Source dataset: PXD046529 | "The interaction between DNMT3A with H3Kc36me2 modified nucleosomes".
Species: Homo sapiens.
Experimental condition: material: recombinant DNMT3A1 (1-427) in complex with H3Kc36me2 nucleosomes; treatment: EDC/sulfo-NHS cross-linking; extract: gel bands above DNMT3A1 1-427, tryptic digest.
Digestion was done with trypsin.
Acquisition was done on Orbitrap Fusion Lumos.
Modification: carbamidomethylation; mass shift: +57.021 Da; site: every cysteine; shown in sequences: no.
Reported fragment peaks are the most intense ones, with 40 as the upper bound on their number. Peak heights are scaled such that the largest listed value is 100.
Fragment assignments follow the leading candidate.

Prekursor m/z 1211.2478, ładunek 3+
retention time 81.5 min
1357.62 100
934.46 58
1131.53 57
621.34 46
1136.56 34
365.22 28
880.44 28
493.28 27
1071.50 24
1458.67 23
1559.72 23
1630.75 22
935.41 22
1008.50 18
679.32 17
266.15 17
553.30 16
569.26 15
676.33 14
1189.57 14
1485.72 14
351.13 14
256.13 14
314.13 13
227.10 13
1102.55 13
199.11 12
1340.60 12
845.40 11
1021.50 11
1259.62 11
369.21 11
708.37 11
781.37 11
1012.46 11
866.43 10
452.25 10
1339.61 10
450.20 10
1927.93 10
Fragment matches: {"199.11": "PT internal", "227.10": "PE internal", "256.13": "ASP internal", "266.15": "PPA internal", "314.13": "PTD internal", "365.22": "PPAV internal", "369.21": "PTVA internal", "493.28": "PPAVQ internal", "553.30": "PASPTV internal", "569.26": "PTDPAS internal", "621.34": "PPAVQQ internal", "676.33": "y7", "679.32": "y14(2+)", "781.37": "b8", "880.44": "b9", "935.41": "y10", "1008.50": "b10", "1131.53": "y12", "1136.56": "b11", "1339.61": "y14-H2O", "1340.60": "y14-NH3", "1357.62": "y14", "1458.67": "y15", "1559.72": "y16", "1630.75": "y17", "1927.93": "y20"}
Interpretation: VEEASPPAVQQPTDPASPTVATTPEPVGSDAGDKNAT
Estimated confidence: 90%
Lower-ranked matches: none found
Modified residues: none | Elemental formula: C153H243N41O61 | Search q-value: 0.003 | Protein match: DNA (cytosine-5)-methyltransferase 3A (DNMT3A, Q9Y6K1) | Position in protein: 239-275 | Protein's organism: Homo sapiens | Peptide ends: one end was not made by the enzyme | Order not fixed by the main ion series: V1-A8, P12-S17, P18-V20, P24-E25, P26-V27, G28-D30, A31-T37